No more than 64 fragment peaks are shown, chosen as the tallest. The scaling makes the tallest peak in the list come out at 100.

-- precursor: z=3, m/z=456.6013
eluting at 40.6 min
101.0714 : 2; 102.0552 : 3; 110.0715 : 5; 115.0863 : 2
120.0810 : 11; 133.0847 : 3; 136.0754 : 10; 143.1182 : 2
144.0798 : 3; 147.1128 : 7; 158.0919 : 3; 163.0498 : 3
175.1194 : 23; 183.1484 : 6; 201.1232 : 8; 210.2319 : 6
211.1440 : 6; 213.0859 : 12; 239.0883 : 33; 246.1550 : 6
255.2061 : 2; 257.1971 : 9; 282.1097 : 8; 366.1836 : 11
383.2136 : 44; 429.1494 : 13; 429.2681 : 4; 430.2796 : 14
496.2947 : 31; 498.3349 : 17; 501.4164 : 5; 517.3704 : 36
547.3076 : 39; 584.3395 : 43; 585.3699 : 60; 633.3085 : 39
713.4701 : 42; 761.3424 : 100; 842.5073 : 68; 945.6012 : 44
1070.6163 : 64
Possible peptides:
1) SIPDLEKSPLLR (0.99)
Mods: none; Precursor mass error: +0.0 ppm; Bond coverage: 7 of 11; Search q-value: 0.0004; Order not shown by the fragments: S1-I2, D4-L5, P9-L11
Ion assignments: y_1 at 175.1194; y_4 at 498.3349; y_5 at 585.3699; y_6 at 713.4701; y_7 at 842.5073; y_9 at 1070.6163; y_10^2 at 584.3395; b_2 at 201.1232; y_1-NH3 at 158.0919; b_7-H2O^2 at 383.2136; internal-IP-CO at 183.1484; internal-IP at 211.1440; internal-PD at 213.0859; immonium E at 102.0552

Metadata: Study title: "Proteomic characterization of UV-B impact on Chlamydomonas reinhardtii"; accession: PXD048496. Sample origin: Chlamydomonas reinhardtii. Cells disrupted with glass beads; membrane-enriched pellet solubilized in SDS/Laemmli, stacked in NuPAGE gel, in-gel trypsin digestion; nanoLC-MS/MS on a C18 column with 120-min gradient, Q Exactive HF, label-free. Digestion: trypsin. Instrument: Q Exactive HF.